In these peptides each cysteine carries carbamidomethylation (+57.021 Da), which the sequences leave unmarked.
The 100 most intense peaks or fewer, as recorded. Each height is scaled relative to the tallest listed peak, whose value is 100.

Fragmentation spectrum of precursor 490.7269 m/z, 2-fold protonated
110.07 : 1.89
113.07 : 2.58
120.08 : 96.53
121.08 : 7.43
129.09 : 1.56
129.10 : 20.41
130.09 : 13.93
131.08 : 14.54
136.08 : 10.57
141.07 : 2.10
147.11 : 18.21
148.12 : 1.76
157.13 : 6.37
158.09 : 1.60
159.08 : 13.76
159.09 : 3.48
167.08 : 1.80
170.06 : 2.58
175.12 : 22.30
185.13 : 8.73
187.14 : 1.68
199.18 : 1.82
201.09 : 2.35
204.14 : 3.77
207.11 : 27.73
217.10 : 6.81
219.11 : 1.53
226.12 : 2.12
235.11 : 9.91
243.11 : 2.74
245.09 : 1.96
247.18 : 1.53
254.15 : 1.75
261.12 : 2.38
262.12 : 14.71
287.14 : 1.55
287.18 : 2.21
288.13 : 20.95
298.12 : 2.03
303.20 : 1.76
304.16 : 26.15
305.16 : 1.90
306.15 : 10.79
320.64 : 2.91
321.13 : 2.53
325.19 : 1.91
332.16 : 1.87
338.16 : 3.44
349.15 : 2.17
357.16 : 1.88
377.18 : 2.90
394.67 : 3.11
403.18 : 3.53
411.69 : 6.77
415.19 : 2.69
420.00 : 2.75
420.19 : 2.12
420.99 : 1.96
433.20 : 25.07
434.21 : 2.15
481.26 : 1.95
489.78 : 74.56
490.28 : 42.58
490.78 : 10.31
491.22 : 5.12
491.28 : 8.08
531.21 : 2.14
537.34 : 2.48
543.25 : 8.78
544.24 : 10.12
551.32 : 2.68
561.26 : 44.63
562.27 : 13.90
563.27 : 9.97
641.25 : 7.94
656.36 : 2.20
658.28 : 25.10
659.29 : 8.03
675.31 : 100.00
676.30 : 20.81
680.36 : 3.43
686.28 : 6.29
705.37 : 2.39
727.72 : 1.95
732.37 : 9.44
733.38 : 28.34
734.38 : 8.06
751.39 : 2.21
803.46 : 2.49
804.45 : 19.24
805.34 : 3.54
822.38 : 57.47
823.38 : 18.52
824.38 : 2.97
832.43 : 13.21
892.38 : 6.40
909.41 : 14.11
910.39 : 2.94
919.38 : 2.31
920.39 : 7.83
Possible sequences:
1. ASFNQEER (confidence 0.99)
Modified residues: none | Molecular formula: C40H61N13O16 | Monoisotopic mass: 979.4359 Da | Cleavages seen: 7 of 7 | Precursor neutral mass: 979.439 Da | Order taken from the database: none
Peaks accounted for: [(120.08, "immonium F"), (121.08, "immonium F iso1"), (131.08, "a2"), (141.07, "b2-H2O"), (158.09, "y1-NH3"), (159.08, "b2"), (175.12, "y1"), (207.11, "int SF-CO"), (217.10, "int SF-H2O"), (235.11, "int SF"), (243.11, "int NQ"), (262.12, "int FN"), (287.14, "y2-NH3"), (288.13, "b3-H2O"), (304.16, "y2"), (305.16, "y2 iso1"), (306.15, "b3"), (338.16, "y5++"), (349.15, "int SFN"), (403.18, "y6-NH3++"), (411.69, "y6++"), (415.19, "y3-H2O"), (420.19, "b4"), (433.20, "y3"), (543.25, "y4-H2O"), (544.24, "y4-NH3"), (561.26, "y4"), (562.27, "y4 iso1"), (563.27, "y4 iso2"), (658.28, "y5-NH3"), (659.29, "y5-NH3 iso1"), (675.31, "y5"), (822.38, "y6"), (823.38, "y6 iso1"), (824.38, "y6 iso2"), (892.38, "y7-NH3"), (909.41, "y7")]

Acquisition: The sample was sourced from Homo sapiens. MS2 fragmentation method: HCD.